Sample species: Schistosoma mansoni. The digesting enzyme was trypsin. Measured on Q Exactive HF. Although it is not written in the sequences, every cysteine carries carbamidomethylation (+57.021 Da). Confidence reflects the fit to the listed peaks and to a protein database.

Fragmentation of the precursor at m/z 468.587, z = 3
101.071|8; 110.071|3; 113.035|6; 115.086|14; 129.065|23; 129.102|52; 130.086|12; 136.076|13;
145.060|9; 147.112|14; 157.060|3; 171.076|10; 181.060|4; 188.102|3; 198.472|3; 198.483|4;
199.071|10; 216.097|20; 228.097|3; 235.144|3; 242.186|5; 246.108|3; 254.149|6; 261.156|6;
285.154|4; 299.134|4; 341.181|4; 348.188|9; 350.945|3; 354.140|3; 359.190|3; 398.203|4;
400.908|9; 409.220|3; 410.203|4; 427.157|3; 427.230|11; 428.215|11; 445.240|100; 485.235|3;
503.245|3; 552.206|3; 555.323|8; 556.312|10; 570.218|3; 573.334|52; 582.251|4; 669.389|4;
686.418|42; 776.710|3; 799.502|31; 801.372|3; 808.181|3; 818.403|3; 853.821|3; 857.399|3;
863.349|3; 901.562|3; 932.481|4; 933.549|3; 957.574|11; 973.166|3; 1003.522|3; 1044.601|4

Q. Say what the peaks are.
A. y(4) at 445.240, y(1)-H2O at 129.102, y(5) at 573.334, y(6) at 686.418, y(7) at 799.502, b(2) at 216.097, y(1) at 147.112, y(1)-NH3 at 130.086, y(4)-NH3 at 428.215, y(9) at 957.574, y(4)-H2O at 427.230, b(2)-NH3 at 199.071, y(5)-NH3 at 556.312, internal SG at 145.060, y(3) at 348.188, y(5)-H2O at 555.323, y(2) at 261.156, internal IK at 242.186, internal PSN at 299.134, y(10) at 1044.601, y(6)-NH3 at 669.389, internal SGTL at 359.190, internal SGT at 246.108, internal SGT-H2O at 228.097, a(2) at 188.102

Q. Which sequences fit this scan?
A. TNSGSGTLIKPSNK (confidence 99%)